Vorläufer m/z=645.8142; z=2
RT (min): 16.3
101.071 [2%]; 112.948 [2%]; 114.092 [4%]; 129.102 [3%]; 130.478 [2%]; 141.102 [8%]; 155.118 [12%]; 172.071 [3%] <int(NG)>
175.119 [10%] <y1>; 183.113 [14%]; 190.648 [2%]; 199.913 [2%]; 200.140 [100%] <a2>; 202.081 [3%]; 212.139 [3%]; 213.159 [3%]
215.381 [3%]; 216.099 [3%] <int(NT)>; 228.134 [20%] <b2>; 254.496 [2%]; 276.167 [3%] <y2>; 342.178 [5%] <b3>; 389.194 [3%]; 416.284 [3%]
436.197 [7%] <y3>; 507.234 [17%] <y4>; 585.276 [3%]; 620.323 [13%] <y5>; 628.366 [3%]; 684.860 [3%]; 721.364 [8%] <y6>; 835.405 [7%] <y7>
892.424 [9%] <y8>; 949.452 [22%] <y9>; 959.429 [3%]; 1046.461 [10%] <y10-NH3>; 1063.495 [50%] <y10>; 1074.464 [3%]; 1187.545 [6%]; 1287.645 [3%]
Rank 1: NINGGNTLAC[+57.0215]TR
Certainty: 0.99
Mods: carbamidomethylation on C10
Chemical formula: C50H87N19O19S
Mass error: -0.6 ppm
Intensity explained: 75%
Cleavages seen: 10 of 11
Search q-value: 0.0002
Neutral mass: 1289.614 Da
Termini: one end was not made by the enzyme
Residues the ladder does not order: N1-I2

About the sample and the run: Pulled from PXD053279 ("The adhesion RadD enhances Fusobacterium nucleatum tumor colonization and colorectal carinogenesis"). Biological source: Homo sapiens. Surface biotinylated F. nucleatum membrane proteins were bound to streptavidin agarose and incubated with HCT116 membrane proteins. Eluates were reduced, alkylated and trypsin digested, then analysed on a Q Exactive HF. Conditions of this sample: strain: HCT116 (prey membrane proteins); material: streptavidin pull-down eluate; genotype: radD deletion F. nucleatum bait; treatment: bait: biotinylated F. nucleatum membrane proteins. The peptides result from digestion with trypsin. Spectra were recorded on Q Exactive HF using HCD fragmentation.